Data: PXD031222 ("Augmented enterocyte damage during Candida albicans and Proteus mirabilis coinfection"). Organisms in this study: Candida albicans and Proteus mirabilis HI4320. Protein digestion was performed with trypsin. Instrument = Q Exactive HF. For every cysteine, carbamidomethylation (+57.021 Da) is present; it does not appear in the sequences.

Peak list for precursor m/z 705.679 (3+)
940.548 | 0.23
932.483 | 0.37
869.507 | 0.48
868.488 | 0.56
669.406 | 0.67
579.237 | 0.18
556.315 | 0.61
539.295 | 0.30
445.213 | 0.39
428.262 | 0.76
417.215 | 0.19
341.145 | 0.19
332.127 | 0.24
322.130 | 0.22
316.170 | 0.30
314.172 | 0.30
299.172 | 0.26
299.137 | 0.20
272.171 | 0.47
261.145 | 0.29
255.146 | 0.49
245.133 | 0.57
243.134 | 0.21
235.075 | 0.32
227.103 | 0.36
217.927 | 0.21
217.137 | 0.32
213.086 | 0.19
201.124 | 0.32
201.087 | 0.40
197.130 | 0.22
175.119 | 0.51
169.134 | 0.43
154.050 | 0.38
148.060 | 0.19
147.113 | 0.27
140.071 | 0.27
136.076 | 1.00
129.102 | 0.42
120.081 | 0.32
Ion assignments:
175.12: y(1)
272.17: y(2)
428.26: y(4)
556.32: y(5)
669.41: y(6)
869.51: y(8)
940.55: y(9)
255.15: y(2)-NH3
539.30: y(5)-NH3
213.09: b(2)-H2O
341.15: b(3)-H2O
579.24: b(9)-H2O²⁺
169.13: internal VP-CO
197.13: internal VP
201.12: internal SL
299.17: internal LQG
136.08: Y immonium
Best match: ETQYHTHYDASLLQGVPR
Confidence: fairly confident
Alternative assignments: none close
Elemental formula: C93H139N27O30
Theoretical neutral mass: 2114.0181 Da
Explained intensity: 50%
Cleavages seen: 7 of 17
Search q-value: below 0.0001
Protein match: NADPH-dependent 7-cyano-7-deazaguanine reductase (queF, B4F2E4)
Taxon: Proteus mirabilis
Observed mass: 2114.015 Da
Stretches of unproven order: E1-D9, S11-L12, G15-V16